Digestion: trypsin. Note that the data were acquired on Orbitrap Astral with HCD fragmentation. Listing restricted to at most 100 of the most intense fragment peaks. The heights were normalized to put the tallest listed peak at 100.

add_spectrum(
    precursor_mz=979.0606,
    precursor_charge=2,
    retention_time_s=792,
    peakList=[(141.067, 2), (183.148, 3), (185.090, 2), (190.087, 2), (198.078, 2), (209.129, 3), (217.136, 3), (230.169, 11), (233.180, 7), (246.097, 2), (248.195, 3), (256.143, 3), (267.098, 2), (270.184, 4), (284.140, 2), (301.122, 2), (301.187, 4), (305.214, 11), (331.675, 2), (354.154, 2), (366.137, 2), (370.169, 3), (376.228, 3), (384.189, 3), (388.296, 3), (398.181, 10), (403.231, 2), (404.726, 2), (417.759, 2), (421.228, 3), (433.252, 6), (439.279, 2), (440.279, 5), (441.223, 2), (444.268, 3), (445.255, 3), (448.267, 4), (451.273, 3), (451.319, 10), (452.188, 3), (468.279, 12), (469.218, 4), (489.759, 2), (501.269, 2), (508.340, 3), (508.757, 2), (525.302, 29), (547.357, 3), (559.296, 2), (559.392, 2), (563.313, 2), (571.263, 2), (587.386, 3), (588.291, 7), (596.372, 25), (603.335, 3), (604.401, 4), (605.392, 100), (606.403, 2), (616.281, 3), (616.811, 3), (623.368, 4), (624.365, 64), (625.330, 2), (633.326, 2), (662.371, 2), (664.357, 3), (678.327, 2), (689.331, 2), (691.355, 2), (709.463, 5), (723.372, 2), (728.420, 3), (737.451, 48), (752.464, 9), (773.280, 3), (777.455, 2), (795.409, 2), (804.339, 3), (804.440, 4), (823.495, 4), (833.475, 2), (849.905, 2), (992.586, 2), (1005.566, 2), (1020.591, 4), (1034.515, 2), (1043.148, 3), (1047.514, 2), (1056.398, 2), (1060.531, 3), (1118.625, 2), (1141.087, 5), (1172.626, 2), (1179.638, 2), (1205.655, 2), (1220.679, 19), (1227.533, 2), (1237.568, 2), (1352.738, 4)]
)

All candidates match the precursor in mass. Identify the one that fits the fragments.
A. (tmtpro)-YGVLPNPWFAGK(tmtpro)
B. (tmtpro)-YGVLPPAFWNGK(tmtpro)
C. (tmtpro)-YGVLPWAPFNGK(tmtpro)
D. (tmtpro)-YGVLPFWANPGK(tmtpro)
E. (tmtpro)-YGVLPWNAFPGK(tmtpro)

Answer: E
Match counts for b and y ions: 7 for A, 7 for B, 8 for C, 9 for D and 13 for E.

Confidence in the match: 0.99
Fragment ions: 256.143 -> internal-PW-CO; 270.184 -> internal-GVL; 284.140 -> internal-PW; 305.214 -> whole tag; 398.181 -> internal-PWN; 440.279 -> a1; 451.319 -> y1; 468.279 -> b1; 469.218 -> internal-PWNA; 508.340 -> y2; 525.302 -> b2; 587.386 -> y3-H2O; 596.372 -> a3; 605.392 -> y3; 624.365 -> b3; 737.451 -> b4; 752.464 -> y4; 823.495 -> y5; 992.586 -> a6; 1020.591 -> b6; 1205.655 -> b8; 1220.679 -> y8; 1352.738 -> b9